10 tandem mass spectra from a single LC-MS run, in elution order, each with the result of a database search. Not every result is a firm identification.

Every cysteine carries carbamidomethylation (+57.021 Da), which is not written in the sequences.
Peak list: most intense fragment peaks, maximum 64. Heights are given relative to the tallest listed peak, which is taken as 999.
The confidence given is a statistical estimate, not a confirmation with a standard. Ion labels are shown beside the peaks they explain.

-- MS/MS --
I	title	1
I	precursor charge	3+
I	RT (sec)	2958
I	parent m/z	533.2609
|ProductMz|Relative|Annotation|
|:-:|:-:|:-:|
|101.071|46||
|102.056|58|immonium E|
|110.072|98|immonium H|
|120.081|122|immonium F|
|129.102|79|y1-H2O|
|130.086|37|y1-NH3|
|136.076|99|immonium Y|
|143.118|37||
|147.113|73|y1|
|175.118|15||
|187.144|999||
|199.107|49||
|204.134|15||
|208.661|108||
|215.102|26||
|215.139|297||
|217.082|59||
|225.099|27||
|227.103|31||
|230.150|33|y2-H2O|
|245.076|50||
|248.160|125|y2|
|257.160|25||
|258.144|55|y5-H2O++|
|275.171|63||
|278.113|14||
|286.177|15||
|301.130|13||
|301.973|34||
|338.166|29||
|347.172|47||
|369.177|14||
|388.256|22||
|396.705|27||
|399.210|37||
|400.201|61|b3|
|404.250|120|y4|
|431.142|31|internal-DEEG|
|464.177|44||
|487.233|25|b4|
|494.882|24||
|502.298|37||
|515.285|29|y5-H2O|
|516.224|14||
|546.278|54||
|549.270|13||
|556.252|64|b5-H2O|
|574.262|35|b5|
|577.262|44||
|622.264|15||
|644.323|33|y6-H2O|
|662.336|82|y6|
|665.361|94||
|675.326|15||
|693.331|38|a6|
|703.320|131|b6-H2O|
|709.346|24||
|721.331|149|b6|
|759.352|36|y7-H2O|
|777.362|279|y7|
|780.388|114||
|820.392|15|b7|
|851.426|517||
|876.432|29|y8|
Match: VYHSSFVDEEGVTK isolated at M+1 (99%)

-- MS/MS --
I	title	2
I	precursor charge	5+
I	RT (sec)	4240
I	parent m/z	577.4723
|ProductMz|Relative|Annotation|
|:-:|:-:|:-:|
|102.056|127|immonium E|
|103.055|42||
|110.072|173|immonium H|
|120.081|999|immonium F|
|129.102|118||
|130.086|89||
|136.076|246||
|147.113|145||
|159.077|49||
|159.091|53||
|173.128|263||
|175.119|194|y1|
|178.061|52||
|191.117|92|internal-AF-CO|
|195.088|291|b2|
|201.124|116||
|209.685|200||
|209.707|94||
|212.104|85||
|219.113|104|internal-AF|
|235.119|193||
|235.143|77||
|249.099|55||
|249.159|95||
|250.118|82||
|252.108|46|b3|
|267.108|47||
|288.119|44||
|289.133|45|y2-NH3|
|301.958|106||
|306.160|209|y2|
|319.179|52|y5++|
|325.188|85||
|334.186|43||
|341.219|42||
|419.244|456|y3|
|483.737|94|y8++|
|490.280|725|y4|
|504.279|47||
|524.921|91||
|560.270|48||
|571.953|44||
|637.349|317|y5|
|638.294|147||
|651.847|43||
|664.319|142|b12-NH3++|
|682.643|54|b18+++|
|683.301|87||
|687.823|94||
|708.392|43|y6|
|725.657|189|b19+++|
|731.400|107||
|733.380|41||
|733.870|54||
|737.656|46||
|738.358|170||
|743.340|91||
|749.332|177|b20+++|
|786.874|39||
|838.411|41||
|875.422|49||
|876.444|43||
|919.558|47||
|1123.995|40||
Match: GHGFVHRPETPEDDRDAEEAFALMR isolated at M+1 (90%)

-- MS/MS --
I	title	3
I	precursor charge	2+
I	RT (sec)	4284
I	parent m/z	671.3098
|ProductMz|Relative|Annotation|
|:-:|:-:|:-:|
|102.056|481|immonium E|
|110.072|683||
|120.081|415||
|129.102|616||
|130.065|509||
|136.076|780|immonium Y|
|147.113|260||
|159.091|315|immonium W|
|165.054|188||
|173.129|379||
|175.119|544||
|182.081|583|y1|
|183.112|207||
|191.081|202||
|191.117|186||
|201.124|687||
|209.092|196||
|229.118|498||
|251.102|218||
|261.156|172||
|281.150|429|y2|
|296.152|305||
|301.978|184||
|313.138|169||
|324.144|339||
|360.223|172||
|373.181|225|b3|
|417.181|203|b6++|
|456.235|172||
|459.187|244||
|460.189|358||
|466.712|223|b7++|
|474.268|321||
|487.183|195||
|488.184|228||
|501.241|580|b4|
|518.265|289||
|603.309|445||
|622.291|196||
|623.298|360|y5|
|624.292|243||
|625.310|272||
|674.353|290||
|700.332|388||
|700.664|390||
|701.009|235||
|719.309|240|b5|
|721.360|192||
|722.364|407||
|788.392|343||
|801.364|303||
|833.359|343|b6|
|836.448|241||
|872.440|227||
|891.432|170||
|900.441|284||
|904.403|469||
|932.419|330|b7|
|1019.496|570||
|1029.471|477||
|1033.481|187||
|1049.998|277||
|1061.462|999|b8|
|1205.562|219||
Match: RSEQW[Dioxidation]NVEVY (90%)
Precursor error: +4.0 ppm

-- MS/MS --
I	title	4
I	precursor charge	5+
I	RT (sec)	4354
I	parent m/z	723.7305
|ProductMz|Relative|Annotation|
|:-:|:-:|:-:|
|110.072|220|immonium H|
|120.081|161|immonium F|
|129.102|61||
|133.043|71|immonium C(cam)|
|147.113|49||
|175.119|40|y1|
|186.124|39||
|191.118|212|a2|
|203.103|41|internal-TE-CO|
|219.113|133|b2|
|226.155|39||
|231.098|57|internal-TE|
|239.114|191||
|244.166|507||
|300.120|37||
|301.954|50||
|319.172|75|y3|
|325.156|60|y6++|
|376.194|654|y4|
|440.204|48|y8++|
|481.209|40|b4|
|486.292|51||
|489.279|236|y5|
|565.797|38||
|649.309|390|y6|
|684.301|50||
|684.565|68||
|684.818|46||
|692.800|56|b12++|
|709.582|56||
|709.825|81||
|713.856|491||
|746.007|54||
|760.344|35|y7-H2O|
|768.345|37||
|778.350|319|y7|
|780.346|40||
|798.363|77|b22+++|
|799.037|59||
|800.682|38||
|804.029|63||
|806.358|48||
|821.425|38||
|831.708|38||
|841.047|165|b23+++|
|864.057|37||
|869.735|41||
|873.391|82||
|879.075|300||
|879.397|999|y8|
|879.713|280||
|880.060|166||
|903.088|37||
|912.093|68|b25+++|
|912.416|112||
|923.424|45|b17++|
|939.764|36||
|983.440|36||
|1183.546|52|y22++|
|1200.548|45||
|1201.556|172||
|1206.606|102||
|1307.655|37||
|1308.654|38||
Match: AFFDVHEQEGSHPGGIHLEM[Oxidation]TGQNVTECIGGSR isolated at M+2 (80%) or AFFDVHEQEGSHPGGIHLEM[Oxidation]TGQN[Deamidated]VTECIGGSR isolated at M+1 (5%)

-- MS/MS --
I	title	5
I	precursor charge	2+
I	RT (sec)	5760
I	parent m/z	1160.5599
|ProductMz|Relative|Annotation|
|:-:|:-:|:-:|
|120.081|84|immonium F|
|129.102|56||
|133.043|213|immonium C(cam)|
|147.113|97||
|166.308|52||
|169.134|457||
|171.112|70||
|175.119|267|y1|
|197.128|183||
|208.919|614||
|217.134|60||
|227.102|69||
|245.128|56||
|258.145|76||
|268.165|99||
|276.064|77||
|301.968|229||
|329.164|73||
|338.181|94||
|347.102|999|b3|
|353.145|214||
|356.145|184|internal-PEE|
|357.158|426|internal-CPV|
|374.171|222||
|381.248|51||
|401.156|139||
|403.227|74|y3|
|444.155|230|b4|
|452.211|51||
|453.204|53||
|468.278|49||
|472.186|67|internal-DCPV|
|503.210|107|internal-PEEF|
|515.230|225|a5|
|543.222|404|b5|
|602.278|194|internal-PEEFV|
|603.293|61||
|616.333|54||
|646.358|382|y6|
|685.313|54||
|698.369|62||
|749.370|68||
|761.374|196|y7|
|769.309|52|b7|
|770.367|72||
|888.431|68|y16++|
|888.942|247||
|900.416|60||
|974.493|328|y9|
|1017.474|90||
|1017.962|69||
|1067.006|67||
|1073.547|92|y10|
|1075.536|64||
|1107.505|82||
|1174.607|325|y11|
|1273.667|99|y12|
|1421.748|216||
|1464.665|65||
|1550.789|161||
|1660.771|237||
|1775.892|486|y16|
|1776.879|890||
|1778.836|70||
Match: ADCPVPEEFVTVNVDGSVLDR isolated at M+2 (99%)

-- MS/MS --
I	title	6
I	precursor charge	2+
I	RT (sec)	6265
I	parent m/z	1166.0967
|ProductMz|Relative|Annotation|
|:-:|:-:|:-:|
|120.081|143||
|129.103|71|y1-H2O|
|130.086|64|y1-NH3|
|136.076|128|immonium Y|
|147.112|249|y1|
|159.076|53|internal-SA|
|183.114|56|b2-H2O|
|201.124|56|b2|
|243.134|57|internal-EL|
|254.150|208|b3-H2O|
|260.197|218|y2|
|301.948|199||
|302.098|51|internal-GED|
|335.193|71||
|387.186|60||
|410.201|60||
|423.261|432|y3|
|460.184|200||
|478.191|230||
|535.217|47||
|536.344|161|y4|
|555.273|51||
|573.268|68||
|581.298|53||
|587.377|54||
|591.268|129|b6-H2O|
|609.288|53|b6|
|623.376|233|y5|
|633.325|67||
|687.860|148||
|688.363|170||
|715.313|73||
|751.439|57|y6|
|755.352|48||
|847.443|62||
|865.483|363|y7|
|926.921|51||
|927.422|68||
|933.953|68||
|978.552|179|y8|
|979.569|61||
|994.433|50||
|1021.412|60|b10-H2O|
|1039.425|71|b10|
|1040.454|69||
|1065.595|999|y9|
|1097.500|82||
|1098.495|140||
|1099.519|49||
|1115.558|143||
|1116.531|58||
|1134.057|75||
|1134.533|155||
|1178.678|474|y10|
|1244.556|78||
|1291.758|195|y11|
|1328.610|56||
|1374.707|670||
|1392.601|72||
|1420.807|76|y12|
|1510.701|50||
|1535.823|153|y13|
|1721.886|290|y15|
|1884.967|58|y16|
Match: LSASSYGEDELLSLNQSLYIK isolated at M+1 (99%)

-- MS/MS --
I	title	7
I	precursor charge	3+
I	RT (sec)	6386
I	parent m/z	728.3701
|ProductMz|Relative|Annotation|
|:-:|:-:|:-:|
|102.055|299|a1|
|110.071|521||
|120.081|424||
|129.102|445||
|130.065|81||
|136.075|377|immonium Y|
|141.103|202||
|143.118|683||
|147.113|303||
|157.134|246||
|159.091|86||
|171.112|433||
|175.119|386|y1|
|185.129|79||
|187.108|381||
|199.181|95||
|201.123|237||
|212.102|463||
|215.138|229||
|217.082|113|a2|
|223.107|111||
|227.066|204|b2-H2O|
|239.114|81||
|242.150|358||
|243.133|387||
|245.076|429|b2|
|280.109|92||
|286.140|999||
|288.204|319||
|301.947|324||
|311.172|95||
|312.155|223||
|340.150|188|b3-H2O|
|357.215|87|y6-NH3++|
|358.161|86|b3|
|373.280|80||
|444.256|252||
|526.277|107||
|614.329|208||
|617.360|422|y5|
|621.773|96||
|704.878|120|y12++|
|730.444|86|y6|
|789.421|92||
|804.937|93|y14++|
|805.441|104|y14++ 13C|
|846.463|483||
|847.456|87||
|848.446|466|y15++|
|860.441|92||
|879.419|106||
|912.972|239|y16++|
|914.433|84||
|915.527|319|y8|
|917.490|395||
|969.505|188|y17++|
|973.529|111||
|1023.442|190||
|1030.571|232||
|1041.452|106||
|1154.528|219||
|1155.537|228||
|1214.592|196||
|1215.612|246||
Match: EDIESSLSDYKNALSILER isolated at M+1 (99%)

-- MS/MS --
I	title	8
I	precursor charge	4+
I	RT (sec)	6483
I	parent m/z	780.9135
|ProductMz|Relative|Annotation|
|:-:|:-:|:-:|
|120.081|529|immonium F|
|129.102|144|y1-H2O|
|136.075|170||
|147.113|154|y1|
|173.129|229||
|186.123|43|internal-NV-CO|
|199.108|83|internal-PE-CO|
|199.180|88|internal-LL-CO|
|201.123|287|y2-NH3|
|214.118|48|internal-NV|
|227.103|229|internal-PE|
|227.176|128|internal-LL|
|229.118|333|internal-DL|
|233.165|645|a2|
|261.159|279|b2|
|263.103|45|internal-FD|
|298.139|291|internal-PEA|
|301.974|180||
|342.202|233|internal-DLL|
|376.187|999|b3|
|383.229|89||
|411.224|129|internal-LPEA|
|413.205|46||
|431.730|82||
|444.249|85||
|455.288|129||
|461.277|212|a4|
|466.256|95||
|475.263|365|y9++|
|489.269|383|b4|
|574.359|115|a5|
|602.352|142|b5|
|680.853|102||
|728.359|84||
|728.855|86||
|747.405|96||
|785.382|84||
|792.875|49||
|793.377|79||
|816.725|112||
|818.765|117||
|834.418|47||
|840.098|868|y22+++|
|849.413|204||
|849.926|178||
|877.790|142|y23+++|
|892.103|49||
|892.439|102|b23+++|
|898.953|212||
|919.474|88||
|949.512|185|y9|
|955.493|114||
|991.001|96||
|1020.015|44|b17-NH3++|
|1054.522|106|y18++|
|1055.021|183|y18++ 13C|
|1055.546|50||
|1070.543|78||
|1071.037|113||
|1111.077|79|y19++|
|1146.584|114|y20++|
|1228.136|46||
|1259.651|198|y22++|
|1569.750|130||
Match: LFDLLPEAIQEQLM[Oxidation]LERDPHGNVQVAK isolated at M+1 (90%)

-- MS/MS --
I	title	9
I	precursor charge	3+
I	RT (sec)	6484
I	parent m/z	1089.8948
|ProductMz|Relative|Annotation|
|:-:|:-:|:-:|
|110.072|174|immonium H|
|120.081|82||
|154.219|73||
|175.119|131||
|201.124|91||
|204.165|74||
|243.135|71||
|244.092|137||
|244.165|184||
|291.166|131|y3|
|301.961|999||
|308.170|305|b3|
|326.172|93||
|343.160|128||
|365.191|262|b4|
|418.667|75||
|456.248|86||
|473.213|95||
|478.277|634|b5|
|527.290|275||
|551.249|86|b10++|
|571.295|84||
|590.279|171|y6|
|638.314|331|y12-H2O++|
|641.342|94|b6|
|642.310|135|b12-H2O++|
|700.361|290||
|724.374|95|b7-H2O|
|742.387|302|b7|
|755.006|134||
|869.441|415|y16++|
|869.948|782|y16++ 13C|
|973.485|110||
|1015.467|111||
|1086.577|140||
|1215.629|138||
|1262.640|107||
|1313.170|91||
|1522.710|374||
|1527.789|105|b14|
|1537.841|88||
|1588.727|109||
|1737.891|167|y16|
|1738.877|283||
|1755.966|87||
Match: LGHGIYTPM[Oxidation]DISLLPPLHLIYAENPSDSGK isolated at M+3 (70%) or LGHGIYTPM[Oxidation]DISLLPPLHLIYAEN[Deamidated]PSDSGK isolated at M+2 (20%)

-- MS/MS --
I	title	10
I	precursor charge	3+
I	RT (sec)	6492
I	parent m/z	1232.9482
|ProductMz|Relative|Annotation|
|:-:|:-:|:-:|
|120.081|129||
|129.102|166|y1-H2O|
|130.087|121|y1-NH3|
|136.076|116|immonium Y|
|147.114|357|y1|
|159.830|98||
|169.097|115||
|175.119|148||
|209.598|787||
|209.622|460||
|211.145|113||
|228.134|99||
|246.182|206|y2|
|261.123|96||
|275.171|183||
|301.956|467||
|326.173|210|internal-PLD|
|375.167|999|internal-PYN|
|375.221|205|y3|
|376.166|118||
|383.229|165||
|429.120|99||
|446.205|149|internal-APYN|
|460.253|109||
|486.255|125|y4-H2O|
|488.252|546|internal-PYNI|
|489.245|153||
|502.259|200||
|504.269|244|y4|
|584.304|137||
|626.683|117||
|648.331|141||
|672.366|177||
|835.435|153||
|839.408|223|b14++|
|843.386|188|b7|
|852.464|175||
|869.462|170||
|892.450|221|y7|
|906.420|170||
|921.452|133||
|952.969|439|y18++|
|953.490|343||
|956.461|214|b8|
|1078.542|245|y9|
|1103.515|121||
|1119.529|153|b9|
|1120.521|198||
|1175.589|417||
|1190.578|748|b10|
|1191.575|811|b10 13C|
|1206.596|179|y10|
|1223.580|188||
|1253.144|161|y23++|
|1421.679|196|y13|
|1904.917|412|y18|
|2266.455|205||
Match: DVQEKNEIYAPYNILPLDSAGASQSVM[Oxidation]QLEEVK isolated at M+2 (90%)

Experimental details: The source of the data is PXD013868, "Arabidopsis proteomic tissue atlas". Sample: Arabidopsis thaliana. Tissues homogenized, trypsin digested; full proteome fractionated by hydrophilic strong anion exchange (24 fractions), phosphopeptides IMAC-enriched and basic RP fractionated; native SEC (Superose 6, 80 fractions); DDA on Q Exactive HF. Experimental condition: strain: Columbia-0; genotype: wild type. Proteins were cut into peptides with trypsin. Instrument and fragmentation method: Q Exactive HF, HCD.